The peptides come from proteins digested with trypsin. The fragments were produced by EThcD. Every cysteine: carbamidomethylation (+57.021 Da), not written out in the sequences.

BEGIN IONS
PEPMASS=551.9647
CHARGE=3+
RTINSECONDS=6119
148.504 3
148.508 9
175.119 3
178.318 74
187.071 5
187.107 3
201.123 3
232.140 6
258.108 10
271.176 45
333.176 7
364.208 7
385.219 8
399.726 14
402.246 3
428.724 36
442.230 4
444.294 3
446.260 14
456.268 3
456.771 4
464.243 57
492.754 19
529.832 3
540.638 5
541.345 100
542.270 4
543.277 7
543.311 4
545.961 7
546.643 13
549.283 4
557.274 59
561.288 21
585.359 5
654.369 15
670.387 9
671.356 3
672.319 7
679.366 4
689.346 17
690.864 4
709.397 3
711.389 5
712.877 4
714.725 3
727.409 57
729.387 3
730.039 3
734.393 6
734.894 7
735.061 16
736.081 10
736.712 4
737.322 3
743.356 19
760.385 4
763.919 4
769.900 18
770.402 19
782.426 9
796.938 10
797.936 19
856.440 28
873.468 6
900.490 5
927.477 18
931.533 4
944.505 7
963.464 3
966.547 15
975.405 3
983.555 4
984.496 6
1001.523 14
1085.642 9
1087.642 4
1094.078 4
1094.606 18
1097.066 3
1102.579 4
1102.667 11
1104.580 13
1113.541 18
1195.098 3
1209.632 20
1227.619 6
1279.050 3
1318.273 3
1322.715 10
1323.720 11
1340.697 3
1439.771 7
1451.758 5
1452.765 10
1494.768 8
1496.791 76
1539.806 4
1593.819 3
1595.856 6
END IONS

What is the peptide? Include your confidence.
VSELDQALAGEPLVGR (prob. 99%)

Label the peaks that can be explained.
541.35 = y5 | 1496.79 = c15 | 727.41 = y7 | 271.18 = y5^2 | 856.44 = b8 | 561.29 = c5 | 1209.63 = z12 | 743.36 = b7 | 770.40 = z15^2 13C | 1113.54 = b11 | 1094.61 = z11 | 927.48 = b9 | 769.90 = z15^2 | 689.35 = c6 | 966.55 = z10 | 654.37 = z6 | 446.26 = c4 | 1001.52 = c10 | 399.73 = y8^2 | 1323.72 = z13+1 | 1452.77 = z14+1 | 1322.72 = z13 | 258.11 = internal-AGE | 670.39 = y6 | 782.43 = z8 | 1439.77 = c14 | 333.18 = c3 | 545.96 = parent-18^3 | 672.32 = b6 | 944.51 = c9 | 364.21 = y7^2 | 734.89 = y14^2 13C | 734.39 = y14^2 | 232.14 = y2 | 1227.62 = c12 | 984.50 = b10 | 873.47 = c8 | 1451.76 = z14 | 187.07 = internal-GE | 711.39 = z7 | 1539.81 = z15+1 | 760.39 = c7 | 456.77 = y9^2 13C | 444.29 = y4 | 456.27 = y9^2 | 709.40 = y7-18 | 1340.70 = c13 | 175.12 = y1 | 187.11 = b2

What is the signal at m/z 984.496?
m/z 984.496 is identified as b10, representing the first 10 residues (VSELDQALAG), charge 1+.

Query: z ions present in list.
z6, z7, z8, z10, z11, z12, z13, z14 and z15.

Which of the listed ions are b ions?
b2, b6, b7, b8, b9, b10 and b11.